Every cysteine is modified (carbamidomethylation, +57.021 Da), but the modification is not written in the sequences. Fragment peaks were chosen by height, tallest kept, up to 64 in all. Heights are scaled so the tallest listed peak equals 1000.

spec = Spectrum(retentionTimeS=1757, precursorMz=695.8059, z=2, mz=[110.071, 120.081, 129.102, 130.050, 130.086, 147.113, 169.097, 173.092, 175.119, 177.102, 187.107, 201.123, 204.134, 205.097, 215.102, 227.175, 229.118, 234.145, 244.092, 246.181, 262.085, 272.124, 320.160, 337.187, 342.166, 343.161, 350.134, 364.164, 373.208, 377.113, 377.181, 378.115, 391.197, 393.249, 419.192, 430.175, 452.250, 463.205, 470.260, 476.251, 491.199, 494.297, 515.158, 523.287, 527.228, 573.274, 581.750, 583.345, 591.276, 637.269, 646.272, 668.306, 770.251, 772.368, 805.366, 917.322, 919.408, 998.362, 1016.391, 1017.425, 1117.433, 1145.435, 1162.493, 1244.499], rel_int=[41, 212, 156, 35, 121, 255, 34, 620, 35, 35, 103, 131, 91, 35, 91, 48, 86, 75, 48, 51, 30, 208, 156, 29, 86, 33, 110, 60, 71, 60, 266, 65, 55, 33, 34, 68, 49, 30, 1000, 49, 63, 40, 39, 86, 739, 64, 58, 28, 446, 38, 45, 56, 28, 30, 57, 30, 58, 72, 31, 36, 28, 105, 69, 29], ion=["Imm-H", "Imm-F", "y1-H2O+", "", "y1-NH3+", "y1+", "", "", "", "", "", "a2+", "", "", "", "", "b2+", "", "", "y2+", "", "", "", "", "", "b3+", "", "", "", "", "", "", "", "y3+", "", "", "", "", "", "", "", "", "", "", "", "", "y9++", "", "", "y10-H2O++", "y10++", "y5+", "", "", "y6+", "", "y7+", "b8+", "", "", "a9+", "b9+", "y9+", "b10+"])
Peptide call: VENENHCDFVK
P(correct): 99%
Other contenders: none in contention
Modifications: only the fixed ones
Monoisotopic mass: 1389.5983 Da
Error: -0.8 ppm
Bonds covered: 9 of 10
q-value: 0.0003
Observed mass: 1389.597 Da
Peptide ends: one end was not made by the enzyme
Order taken from the database: C7-D8

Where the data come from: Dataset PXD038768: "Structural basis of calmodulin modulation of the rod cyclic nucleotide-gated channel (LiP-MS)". Organism: Bos taurus. Experimental condition: material: rod outer segment membranes. The protease here was trypsin. Note that the data were acquired on Orbitrap Exploris 480 with HCD fragmentation.